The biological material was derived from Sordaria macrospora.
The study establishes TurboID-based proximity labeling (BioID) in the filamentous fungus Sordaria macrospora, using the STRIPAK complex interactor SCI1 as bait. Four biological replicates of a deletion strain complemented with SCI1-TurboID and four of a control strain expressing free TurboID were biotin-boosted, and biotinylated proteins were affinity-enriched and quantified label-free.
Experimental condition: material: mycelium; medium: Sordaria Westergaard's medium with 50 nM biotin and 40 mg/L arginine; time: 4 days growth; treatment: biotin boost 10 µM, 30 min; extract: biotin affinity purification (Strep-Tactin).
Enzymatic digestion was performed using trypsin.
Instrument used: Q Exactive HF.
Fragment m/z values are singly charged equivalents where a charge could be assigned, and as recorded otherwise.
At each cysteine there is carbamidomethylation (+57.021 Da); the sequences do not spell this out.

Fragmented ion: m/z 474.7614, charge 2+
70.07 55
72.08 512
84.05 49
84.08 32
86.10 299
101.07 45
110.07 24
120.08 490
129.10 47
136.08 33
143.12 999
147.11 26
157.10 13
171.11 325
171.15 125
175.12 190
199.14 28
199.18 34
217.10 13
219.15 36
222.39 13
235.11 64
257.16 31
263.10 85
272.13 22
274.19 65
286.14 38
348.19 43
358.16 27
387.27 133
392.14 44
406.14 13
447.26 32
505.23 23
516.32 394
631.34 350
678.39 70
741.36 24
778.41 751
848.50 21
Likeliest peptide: AVFDELVR (high, 99%)
Mods: none
Error: +0.6 ppm
Matched intensity: 86%
Precursor neutral mass: 947.508 Da
Order taken from the database: A1-V2
Fragment ions: 72.08 [imm(V)] | 84.05 [imm(E-H2O)] | 86.10 [imm(L/I)] | 120.08 [imm(F)] | 143.12 [a2] | 171.11 [b2] | 175.12 [y1] | 235.11 [int(FD-CO)] | 257.16 [y2-NH3] | 263.10 [int(FD)] | 274.19 [y2] | 358.16 [int(DEL)] | 387.27 [y3] | 392.14 [int(FDE)] | 505.23 [int(FDEL)] | 516.32 [y4] | 631.34 [y5] | 778.41 [y6]